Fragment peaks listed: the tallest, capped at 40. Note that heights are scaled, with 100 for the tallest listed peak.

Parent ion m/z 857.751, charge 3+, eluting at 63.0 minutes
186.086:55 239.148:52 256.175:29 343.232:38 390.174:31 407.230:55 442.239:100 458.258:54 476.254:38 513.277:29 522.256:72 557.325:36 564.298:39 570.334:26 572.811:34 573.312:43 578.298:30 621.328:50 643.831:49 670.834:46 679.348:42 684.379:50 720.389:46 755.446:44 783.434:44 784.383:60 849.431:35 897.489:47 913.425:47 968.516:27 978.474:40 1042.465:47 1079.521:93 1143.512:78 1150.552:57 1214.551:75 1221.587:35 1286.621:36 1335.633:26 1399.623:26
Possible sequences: {"VRADKNVNAGFNAATEEYVDM(ox)IK": "very strong, 99%"}
Mods: oxidation on M21 | Protein: Chaperonin GroEL (groEL, A0A0K2G9S5) | Residues: 467-489 | Neutral mass: 2570.231 Da | Order taken from the database: V1-R2, A3-D4, M21-K23
Labelled peaks: [(186.086, "internal-NA"), (239.148, "b2-17"), (256.175, "b2"), (343.232, "y3-64"), (390.174, "internal-NAGF"), (407.230, "y3"), (442.239, "b4"), (458.258, "y4-64"), (476.254, "b9-17^2+"), (513.277, "b10^2+"), (522.256, "y4"), (557.325, "y5-64"), (570.334, "b5"), (578.298, "b11-17^2+"), (621.328, "y5"), (643.831, "b12^2+"), (670.834, "b13-17^2+"), (679.348, "b13^2+"), (684.379, "b6"), (720.389, "y6-64"), (755.446, "a7"), (783.434, "b7"), (784.383, "y6"), (849.431, "y7-64"), (897.489, "b8"), (913.425, "y7"), (968.516, "b9"), (978.474, "y8-64"), (1042.465, "y8"), (1079.521, "y9-64"), (1143.512, "y9"), (1150.552, "y10-64"), (1214.551, "y10"), (1221.587, "y11-64"), (1335.633, "y12-64"), (1399.623, "y12")]

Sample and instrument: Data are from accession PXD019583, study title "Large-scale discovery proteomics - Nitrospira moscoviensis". Sample organism: Nitrospira moscoviensis. Experimental condition: run type: fraction series; strain: M-1; genome: NZ_CP011801.1; material: cells; medium: NOB mineral salts medium with nitrite; setting: membrane bioreactor, steady state; extract: soluble protein fraction, high pH reversed-phase fractionated; fraction: high pH fraction 4. Proteolysis was carried out with trypsin. Instrument = Q Exactive.